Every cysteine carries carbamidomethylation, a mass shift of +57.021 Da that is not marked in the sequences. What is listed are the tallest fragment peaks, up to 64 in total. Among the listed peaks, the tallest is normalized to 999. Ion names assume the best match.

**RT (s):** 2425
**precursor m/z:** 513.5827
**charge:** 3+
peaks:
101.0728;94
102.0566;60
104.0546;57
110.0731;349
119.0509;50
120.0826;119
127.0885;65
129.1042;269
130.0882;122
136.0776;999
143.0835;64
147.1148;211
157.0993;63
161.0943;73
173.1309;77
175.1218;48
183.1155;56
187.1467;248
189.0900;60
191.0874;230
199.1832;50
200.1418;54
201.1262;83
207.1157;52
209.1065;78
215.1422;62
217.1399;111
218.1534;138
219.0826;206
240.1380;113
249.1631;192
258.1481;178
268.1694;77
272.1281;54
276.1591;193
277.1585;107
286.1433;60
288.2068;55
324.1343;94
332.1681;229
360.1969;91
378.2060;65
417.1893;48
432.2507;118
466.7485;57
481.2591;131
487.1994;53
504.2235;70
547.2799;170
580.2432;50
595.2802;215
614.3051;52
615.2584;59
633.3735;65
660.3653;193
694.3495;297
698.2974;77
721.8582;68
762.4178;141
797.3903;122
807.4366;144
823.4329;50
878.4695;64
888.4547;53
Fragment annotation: 147.1148 (y(1) +K), 276.1591 (y(2) +E), 432.2507 (y(4) +GV), 547.2799 (y(5) +D), 660.3653 (y(6) +L), 823.4329 (y(7) +Y), 209.1065 (b(2) +AH), 324.1343 (b(3) +D), 487.1994 (b(4) +Y), 615.2584 (b(5) +Q), 129.1042 (y(1)-H2O), 130.0882 (y(1)-NH3), 258.1481 (y(2)-H2O), 698.2974 (b(6)-H2O), 272.1281 (int(DGV)), 286.1433 (int(LDG)), 360.1969 (int(TYL-H2O)), 378.2060 (int(TYL)), 101.0728 (immonium Q), 102.0566 (immonium E), 110.0731 (immonium H), 136.0776 (immonium Y)
Peptide candidates: {"AHDYQTYLDGVEK": "very high, 99%"}
Modifications: none | Elemental formula: C68H99N17O24 | Error: +13.9 ppm | Matched intensity: 46% | Species: Carnobacterium maltaromaticum | Measured neutral mass: 1537.726 Da | Order taken from the database: A1-H2, G10-V11

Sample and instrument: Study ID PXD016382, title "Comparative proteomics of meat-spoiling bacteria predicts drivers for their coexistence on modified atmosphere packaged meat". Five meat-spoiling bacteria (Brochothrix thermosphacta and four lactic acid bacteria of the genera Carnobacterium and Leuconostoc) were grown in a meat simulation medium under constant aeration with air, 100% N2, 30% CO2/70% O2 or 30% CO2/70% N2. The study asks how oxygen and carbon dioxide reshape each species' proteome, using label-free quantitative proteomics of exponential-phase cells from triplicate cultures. Sample details: material: bacterial cells; medium: meat simulation medium; time: exponential growth phase. Proteolytic enzyme: trypsin. Precursors were fragmented using HCD; instrument: Q Exactive HF-X.